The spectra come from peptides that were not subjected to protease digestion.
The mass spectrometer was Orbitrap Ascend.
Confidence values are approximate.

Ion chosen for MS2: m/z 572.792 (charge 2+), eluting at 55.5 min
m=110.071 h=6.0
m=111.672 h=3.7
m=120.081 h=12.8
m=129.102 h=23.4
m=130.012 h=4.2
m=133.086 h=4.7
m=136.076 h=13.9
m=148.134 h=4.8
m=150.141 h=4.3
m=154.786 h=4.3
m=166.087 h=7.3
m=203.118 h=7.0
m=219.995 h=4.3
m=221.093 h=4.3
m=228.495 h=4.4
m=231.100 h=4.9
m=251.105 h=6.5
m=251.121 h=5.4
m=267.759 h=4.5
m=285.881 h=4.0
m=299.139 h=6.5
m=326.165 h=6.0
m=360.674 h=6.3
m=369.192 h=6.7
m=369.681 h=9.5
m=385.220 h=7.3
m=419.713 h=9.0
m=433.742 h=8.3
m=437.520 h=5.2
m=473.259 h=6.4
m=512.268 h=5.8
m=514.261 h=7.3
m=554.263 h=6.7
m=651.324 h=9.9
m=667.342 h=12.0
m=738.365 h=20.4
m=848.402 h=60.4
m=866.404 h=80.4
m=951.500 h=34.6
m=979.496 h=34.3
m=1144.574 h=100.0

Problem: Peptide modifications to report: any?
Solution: None.

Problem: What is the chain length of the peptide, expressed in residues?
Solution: 9 residues.

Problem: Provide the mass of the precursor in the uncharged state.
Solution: 1143.569 Da, found by subtracting 1.00728 from the m/z and multiplying the difference by 2.

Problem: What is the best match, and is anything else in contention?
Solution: RLDEHSQIF [secure, 99%]

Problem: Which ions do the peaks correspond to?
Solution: 1144.574 = prec+; 866.404 = b7+; 848.402 = b7-H2O+; 951.500 = a8+; 979.496 = b8+; 738.365 = b6+; 120.081 = imm. F; 651.324 = b5+; 369.681 = b6++; 166.087 = y1+; 385.220 = b3+; 514.261 = b4+; 360.674 = b6-H2O++; 326.165 = b5++; 110.071 = imm. H

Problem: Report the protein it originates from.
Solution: TIR domain-containing adapter molecule 1 (TICAM1, Q8IUC6), residues 512 to 520.

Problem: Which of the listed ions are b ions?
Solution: b3, b4, b5, b6, b7 and b8.

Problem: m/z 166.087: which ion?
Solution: You are looking at y1+ at m/z 166.087, which corresponds to the last residue (F), charge 1+.